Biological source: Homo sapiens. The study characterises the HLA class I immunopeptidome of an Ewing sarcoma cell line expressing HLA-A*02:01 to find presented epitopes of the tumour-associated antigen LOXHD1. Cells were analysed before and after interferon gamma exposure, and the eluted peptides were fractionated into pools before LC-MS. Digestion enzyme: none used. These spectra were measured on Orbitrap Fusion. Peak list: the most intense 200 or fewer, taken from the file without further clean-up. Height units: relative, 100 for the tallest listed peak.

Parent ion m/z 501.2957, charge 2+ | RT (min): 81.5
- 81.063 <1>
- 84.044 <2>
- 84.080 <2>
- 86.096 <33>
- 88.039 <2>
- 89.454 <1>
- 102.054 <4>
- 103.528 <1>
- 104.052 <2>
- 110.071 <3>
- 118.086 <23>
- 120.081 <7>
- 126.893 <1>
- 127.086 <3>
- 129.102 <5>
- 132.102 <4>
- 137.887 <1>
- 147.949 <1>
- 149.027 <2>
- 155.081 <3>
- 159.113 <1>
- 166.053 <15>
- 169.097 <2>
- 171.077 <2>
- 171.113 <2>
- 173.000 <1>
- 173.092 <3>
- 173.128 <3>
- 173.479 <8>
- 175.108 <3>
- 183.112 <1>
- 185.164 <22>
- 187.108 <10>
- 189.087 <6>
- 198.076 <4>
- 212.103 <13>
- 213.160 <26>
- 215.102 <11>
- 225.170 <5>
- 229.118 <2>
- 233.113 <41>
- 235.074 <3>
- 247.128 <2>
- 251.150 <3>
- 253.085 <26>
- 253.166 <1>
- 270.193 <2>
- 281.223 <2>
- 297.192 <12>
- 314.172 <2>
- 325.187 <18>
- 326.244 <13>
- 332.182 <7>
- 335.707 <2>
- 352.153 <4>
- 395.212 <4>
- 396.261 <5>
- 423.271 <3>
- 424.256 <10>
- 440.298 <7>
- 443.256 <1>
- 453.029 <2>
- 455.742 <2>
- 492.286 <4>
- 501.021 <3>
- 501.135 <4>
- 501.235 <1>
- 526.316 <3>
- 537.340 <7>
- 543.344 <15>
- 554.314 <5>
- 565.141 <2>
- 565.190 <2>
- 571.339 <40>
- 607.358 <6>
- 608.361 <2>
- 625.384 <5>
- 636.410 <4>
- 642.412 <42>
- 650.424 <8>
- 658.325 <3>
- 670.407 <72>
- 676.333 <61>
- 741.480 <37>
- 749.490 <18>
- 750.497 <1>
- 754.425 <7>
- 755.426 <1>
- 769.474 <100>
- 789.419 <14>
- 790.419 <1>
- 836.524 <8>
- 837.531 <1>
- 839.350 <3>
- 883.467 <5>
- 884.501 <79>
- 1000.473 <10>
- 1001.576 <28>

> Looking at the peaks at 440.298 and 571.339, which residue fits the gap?
The gap amounts to 131.041; the matching residue is methionine (M) at residue mass 131.040.

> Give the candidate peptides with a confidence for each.
RLLGMVVDV, probability 0.99

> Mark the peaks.
118.086 y1, 233.113 y2, 332.182 y3, 270.193 b2, 440.298 b4, 571.339 b5, 670.407 b6, 335.707 b6(2+), 769.474 b7, 884.501 b8, 215.102 y2-H2O, 314.172 y3-H2O, 253.166 b2-NH3, 423.271 b4-NH3, 554.314 b5-NH3, 543.344 a5, 642.412 a6, 741.480 a7, 492.286 prec-H2O(2+), 1001.576 prec, 171.113 int. LG, 86.096 Imm-L/I, 88.039 Imm-D, 104.052 Imm-M
Looks chimeric with: VILPGGLVSM(ox) [z=2] - 166.053 y1, 213.160 b2, 253.085 y2, 326.244 b3, 352.153 y3, 537.340 b6, 650.424 b7, 676.333 y7, 749.490 b8, 789.419 y8, 836.524 b9